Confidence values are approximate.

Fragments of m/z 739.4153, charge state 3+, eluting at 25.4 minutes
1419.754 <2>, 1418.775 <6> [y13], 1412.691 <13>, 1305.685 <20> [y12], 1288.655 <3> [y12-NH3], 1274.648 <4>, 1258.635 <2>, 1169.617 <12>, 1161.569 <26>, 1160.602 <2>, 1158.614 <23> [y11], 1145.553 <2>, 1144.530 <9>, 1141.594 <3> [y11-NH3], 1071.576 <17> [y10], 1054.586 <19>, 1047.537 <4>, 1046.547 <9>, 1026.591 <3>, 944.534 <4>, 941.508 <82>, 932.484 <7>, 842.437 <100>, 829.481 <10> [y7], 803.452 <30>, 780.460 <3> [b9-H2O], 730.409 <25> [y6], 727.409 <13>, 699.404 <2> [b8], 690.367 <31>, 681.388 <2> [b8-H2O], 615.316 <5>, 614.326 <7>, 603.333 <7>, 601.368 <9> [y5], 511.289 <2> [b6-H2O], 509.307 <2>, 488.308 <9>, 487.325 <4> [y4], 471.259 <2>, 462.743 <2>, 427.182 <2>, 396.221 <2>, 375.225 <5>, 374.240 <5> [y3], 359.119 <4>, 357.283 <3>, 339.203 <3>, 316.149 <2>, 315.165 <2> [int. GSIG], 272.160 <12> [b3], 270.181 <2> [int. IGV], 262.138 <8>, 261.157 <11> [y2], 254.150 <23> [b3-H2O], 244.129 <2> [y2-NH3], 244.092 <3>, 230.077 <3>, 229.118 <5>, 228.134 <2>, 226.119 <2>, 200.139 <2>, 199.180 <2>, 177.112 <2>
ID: ASLIGSIGVIFSGANVENLLNK
Assignment confidence: 0.99
Other candidates: n/a
Modifications: none
Molecular formula: C99H166N26O31
Precursor error: +1.3 ppm
Matched intensity: 29%
Cleavages seen: 12 of 21
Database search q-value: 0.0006

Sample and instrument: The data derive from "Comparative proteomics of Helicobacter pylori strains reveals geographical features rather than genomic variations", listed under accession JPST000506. Experimental condition: organism: Helicobacter pylori. Proteins were subjected to digestion with trypsin.